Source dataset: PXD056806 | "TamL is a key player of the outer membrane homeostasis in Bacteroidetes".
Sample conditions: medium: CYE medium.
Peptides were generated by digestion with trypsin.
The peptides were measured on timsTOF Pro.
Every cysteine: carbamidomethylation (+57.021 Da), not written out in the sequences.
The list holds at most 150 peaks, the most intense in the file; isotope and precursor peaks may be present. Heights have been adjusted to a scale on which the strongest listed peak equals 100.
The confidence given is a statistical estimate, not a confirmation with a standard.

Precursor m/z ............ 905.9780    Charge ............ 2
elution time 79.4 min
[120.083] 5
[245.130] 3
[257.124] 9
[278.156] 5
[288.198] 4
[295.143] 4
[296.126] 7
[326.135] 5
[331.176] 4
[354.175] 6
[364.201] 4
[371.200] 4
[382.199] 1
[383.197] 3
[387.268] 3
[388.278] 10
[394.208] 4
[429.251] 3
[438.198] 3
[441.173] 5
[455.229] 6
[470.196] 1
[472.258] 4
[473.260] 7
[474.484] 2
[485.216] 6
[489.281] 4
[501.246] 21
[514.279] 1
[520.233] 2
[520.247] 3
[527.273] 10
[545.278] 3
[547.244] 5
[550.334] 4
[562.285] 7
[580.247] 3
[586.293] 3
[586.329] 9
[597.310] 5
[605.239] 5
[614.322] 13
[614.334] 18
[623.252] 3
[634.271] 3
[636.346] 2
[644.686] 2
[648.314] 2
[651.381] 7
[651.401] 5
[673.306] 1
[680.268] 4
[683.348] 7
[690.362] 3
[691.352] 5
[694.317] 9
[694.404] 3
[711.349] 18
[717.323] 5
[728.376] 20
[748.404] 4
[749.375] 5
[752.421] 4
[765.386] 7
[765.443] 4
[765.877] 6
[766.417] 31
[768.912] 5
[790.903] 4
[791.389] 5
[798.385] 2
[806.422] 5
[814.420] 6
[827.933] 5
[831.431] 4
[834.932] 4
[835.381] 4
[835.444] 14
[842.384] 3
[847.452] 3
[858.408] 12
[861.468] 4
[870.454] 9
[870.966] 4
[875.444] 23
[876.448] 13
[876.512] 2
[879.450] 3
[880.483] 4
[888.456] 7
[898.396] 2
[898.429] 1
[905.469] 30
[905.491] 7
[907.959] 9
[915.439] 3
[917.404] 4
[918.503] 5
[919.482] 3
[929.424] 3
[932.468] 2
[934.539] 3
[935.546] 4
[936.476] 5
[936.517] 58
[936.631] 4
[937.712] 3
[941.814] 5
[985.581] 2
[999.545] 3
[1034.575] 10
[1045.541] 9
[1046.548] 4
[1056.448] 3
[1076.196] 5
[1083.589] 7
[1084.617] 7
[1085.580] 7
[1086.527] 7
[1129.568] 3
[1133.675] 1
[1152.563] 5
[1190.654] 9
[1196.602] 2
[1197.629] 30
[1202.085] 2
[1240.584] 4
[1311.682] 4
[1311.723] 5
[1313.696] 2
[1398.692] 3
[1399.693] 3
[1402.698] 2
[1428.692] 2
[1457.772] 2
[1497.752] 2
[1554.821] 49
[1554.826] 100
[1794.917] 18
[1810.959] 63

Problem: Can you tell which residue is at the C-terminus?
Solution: Arginine, R.

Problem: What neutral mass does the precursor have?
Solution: The neutral mass is 1809.941 Da, from (m/z − 1.00728) × 2.

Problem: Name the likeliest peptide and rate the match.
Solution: AANPFLNFGIN(+0.98)TYVIR, near certain

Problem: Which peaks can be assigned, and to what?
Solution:
120.083,F immonium
245.130,int PF
257.124,b3
288.198,y2
354.175,b4
387.268,y3
472.258,int NPFL
501.246,b5
550.334,y4
597.310,b6-NH3
614.334,b6
651.381,y5
711.349,b7-NH3
728.376,b7
748.404,y6-H2O
749.375,y6-NH3
766.417,y6
768.912,y13-H2O++
834.932,y14++
858.408,b8-NH3
861.468,y7-H2O
870.454,y15++
875.444,b8
876.448,b8 isotope
915.439,b9-NH3
918.503,y8-H2O
919.482,y8-NH3
932.468,b9
936.517,y8
1045.541,b10
1046.548,b10 isotope
1083.589,y9
1197.629,y10
1457.772,y12
1554.826,y13